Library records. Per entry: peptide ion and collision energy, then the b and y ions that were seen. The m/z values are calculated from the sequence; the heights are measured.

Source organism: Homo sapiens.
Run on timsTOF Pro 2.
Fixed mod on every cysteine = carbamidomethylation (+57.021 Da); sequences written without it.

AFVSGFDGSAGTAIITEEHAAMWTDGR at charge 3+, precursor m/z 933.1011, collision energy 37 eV
318.181 553 b3
462.235 474 b5
609.303 770 b6
724.330 474 b7
765.335 491 y6
815.388 50 y14^2
901.431 519 y16^2
907.409 346 y8
929.941 569 y17^2
965.460 530 y18^2
981.466 999 b20^2
1008.976 140 y19^2
1037.487 419 y20^2
1197.045 625 y23^2
1240.561 681 y24^2

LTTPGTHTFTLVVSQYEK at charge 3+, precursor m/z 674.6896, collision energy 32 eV
439.219 715 y3
567.277 73 y4
571.309 605 b6
654.309 292 y5
708.367 343 b7
726.380 554 y12^2
753.378 846 y6
805.415 605 y14^2
809.415 569 b8
852.446 737 y7
853.941 722 y15^2
904.465 635 y16^2
954.989 430 y17^2
956.484 744 b9
1057.531 452 b10
1066.578 999 y9
1170.615 518 b11
1213.646 539 y10
1269.684 306 b12
1314.694 372 y11

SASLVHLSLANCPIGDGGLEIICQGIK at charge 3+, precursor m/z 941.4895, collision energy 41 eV
317.218 243 y3
416.241 468 y7^2
445.277 476 y4
547.304 999 b11^2
565.816 498 y10^2
595.320 402 b6
605.308 557 y5
627.319 796 b12^2
675.845 103 b13^2
680.350 295 y13^2
708.404 221 b7
718.392 442 y6
732.387 553 b14^2
760.898 516 b15^2
785.419 553 y15^2
795.436 453 b8
818.412 417 b16^2
831.476 538 y7
865.434 166 y16^2
875.433 383 b18^2
908.520 560 b9
922.456 431 y17^2
957.974 417 y18^2
960.518 383 y8
979.557 332 b10
996.496 756 b20^2
1014.516 487 y19^2
1058.032 494 y20^2
1073.602 240 y9
1093.600 184 b11
1109.580 490 b22^2
1130.624 509 y10
1187.645 184 y11
1232.638 575 y23^2
1253.625 225 b24^2
1253.631 247 b12
1302.672 413 y12
1359.694 199 y13
1520.789 140 b15
1569.831 229 y15

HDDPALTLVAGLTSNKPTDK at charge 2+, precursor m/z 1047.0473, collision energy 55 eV
368.120 714 b3
460.240 817 y4
536.210 801 b5
588.335 484 y5
649.294 738 b6
702.378 666 y6
750.342 745 b7
789.410 801 y7
863.426 373 b8
890.458 674 y8
962.494 999 b9
1033.531 380 b10
1060.563 611 y10
1090.553 579 b11
1131.600 452 y11
1203.637 389 b12
1230.669 357 y12

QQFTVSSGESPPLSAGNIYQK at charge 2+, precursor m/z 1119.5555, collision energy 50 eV
604.309 924 b5
691.341 999 b6
722.383 644 y6
793.420 560 y7
1187.642 644 y11
1274.674 514 y12
1403.717 411 y13

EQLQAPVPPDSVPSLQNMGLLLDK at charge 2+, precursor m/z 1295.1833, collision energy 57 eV
371.193 558 b3
488.308 173 y4
570.288 558 b5
601.392 569 y5
658.413 273 y6
667.341 519 b6
766.409 631 b7
903.497 999 y8
1031.555 435 y9
1075.542 547 b10
1261.642 447 b12
1328.724 514 y12
1514.825 290 y14

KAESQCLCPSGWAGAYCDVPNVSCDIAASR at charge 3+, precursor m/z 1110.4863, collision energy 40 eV
131.579 44 y2^2
404.225 999 y4
517.309 742 y5
581.255 44 b10^2
595.285 611 y11^2
817.387 218 b7
863.880 592 y15^2
879.399 587 y8
899.398 349 y16^2
963.428 664 y18^2
977.418 340 b8
1070.948 490 b19^2
1092.510 437 y10
1119.474 427 b20^2
1128.494 786 y21^2
1177.020 437 y22^2
1189.563 209 y11
1603.699 179 b15

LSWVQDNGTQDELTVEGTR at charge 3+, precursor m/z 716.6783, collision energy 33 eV
614.330 280 b5
662.347 670 y6
710.339 307 y13^2
843.400 467 b7
974.456 642 y17^2
1017.972 999 y18^2

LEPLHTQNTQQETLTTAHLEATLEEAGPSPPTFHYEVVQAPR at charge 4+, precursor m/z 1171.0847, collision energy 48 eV
272.172 966 y2
343.209 641 y3
471.267 577 y4
590.330 544 b5
770.899 894 y13^2
798.447 81 y7
819.436 682 b7
891.452 731 y16^2
961.510 89 y8
1079.050 755 b19^2
1143.572 999 b20^2
1162.585 837 b10
1245.637 715 y10

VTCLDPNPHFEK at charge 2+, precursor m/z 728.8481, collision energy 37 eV
201.123 453 b2
276.155 341 y2
361.154 306 b3
423.224 287 y3
474.238 271 b4
589.265 393 b5
657.336 319 y5
686.318 230 b6
771.378 239 y6
868.431 999 y7
983.458 316 y8
1034.472 121 b9
1096.542 89 y9
1181.541 332 b10
1256.573 259 y10
1357.620 93 y11

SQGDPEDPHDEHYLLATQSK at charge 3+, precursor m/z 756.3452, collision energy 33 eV
388.146 440 b4
463.251 611 y4
534.288 336 y5
647.372 285 y6
672.758 461 b12^2
729.269 233 b7
760.456 280 y7
769.884 999 y13^2
827.397 435 y14^2
923.520 233 y8
940.445 844 y16^2
953.416 528 b17^2
963.380 264 b9
997.958 792 y17^2
1026.469 781 y18^2
1060.961 781 b19^2
1078.407 280 b10
1207.450 202 b11

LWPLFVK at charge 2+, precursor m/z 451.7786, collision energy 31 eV
300.171 261 b2
393.250 643 y3
397.223 428 b3
506.334 999 y4
603.386 851 y5
789.466 405 y6

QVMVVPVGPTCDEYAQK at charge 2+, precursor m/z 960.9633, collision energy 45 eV
228.134 107 b2
275.171 51 y2
346.208 109 y3
359.175 481 b3
458.243 999 b4
509.272 45 y4
557.312 740 b5
638.314 101 y5
654.364 75 b6
753.341 70 y6
753.433 86 b7
810.454 40 b8
907.507 16 b9
913.372 53 y7
1008.555 7 b10
1014.420 26 y8
1111.472 135 y9
1168.494 306 y10
1267.562 49 y11
1364.615 681 y12
1463.683 53 y13
1562.752 43 y14
1575.718 21 b14
1693.792 34 y15

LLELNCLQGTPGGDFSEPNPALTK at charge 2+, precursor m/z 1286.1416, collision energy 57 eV
356.218 517 b3
361.245 999 y3
529.334 752 y5
740.430 952 y7
743.376 723 b6
869.473 940 y8
956.505 341 y9
1041.540 464 b9